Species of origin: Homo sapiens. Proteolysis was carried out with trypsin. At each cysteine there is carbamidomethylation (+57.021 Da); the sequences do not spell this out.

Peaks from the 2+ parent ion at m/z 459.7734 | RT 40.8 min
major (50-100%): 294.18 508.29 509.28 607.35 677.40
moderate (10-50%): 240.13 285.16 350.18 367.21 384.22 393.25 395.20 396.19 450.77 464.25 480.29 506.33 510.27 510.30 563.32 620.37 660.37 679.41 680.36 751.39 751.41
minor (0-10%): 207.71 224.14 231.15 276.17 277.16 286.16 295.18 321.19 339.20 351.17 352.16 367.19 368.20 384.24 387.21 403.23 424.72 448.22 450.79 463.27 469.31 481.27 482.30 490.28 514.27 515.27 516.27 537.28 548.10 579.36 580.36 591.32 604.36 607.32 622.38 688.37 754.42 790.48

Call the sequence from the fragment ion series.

For precursor m/z 459.7734 and charge 2+: neutral mass 917.532 Da.

With water plus a proton (19.018) as the starting point, the y ladder from the C-terminus reads:
y2 294.18: +275.16 = a gap, perhaps F + K
y3 393.25: +99.07 = V
y4 506.33: +113.08 = L/I
y5 620.37: +114.04 = N
y6 677.40: +57.03 = G
y7 790.48: +113.08 = L/I
Taking the last y ion from MH+ leaves 128.06 = Q

From these steps alone: QLGNLV<275.16>. Mass does not tell L from I, so L stands for either.

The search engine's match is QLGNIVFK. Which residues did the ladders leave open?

275.16 Da is FK, whose residues add up to 275.163.
Calculated mass 917.533 Da; observed 917.532 Da.

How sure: almost certain, 99%
Marked peaks:
294.18: y2
393.25: y3
506.33: y4
620.37: y5
677.40: y6
339.20: y6^2
790.48: y7
276.17: y2-18
277.16: y2-17
660.37: y6-17
224.14: b2-18
395.20: b4-18
396.19: b4-17
508.29: b5-18
607.35: b6-18
754.42: b7-18
450.77: precursor-18^2
285.16: int(LGN)
384.22: int(GNIV)